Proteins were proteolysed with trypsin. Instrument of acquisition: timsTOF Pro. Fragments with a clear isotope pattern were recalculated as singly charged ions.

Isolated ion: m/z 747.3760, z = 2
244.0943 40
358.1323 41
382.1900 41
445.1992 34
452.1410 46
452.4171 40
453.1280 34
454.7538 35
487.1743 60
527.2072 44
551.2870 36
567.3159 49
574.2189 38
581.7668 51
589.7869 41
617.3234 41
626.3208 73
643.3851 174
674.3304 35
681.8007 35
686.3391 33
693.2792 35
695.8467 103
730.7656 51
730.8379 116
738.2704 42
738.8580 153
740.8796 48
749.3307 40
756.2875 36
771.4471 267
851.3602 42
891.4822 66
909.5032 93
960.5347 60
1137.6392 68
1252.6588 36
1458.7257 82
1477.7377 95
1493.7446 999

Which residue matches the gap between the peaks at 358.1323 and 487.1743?
The gap comes to 129.0420. The residue that fits is glutamate (E), residue mass 129.0426.

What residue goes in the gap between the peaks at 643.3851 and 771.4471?
gap=128.0620; residue=glutamine (Q); residue mass=128.0586

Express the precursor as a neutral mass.
It comes to 1492.737 Da, via (m/z − 1.00728) × 2.

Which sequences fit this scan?
NQDEVHQNQILR (prob. 99%)

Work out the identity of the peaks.
358.1323 b3, 454.7538 y7^2, 487.1743 b4, 617.3234 y10-H2O^2, 626.3208 y10^2, 643.3851 y5, 738.8580 precursor-NH3^2, 771.4471 y6, 851.3602 b7, 891.4822 y7-NH3, 1493.7446 precursor

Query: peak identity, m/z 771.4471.
m/z 771.4471 is y6: the last 6 residues (QNQILR), charge 1+.

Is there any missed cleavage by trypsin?
Count: 0.

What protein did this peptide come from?
Cilia- and flagella-associated protein 144 (Cfap144, Q5NC57), residues 10 to 21.